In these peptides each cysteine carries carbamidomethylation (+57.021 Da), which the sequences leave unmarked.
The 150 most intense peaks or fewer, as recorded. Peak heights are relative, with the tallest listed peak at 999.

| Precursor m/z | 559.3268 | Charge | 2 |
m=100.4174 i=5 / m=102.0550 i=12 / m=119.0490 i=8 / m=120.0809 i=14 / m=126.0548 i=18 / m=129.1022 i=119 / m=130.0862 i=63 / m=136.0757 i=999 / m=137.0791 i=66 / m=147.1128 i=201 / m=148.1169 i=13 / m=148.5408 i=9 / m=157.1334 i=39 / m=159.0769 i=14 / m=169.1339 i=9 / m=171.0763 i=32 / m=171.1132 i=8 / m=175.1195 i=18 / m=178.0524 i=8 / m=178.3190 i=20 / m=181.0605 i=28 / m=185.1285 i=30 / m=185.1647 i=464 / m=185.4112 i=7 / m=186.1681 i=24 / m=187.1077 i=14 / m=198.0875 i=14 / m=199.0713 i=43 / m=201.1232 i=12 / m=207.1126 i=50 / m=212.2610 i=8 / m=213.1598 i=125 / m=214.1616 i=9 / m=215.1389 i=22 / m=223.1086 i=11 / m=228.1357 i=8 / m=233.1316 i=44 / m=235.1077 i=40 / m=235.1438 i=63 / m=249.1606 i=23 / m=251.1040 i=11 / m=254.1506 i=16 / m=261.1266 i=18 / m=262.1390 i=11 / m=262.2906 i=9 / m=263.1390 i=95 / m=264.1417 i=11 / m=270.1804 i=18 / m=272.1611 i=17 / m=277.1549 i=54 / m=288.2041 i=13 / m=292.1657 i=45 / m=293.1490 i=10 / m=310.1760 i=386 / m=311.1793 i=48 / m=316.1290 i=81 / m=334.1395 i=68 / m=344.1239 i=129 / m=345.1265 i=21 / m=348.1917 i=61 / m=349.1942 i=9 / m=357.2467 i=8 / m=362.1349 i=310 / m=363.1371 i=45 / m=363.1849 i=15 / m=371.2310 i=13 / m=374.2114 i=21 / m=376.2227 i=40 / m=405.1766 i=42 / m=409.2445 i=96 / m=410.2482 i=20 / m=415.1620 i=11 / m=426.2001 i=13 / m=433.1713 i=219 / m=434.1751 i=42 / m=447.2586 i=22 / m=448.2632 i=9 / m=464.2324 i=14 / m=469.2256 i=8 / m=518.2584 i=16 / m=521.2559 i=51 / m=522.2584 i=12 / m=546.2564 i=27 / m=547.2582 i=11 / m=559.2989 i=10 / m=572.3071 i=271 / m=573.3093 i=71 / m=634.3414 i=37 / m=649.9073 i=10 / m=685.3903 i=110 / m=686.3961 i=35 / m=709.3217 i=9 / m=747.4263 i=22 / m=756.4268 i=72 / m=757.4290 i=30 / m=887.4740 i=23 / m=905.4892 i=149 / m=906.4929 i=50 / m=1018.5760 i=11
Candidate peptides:
1) VIGTLLGTTDK 99%
Modified residues: none; Chemical formula: C49H88N12O17; Monoisotopic mass: 1116.6390 Da; Precursor error: +0.0 ppm
Explained peaks:
129.1022 → y1-H2O
130.0862 → y1-NH3
147.1128 → y1
148.1169 → y1 M+1
185.1647 → a2
186.1681 → a2 M+1
213.1598 → b2
214.1616 → b2 M+1
254.1506 → int IGT-H2O
261.1266 → y5^2
262.1390 → y2
270.1804 → b3
272.1611 → int IGT
363.1849 → y3
371.2310 → b4
374.2114 → y7^2
464.2324 → y4
521.2559 → y5
522.2584 → y5 M+1
634.3414 → y6
747.4263 → y7
887.4740 → y9-H2O
905.4892 → y9
906.4929 → y9 M+1
1018.5760 → y10

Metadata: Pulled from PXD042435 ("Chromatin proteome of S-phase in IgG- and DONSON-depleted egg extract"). The sample was taken from Xenopus laevis. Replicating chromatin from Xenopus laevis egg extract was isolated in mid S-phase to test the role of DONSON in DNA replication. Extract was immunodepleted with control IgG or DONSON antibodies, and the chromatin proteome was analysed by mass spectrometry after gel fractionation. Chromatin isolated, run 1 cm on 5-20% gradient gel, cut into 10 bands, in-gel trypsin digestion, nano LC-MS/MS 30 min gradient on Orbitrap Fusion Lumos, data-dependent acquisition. Recorded for this sample: material: egg extract replicating chromatin; fraction: band 10. Digestion: trypsin. Instrument | Orbitrap Fusion Lumos.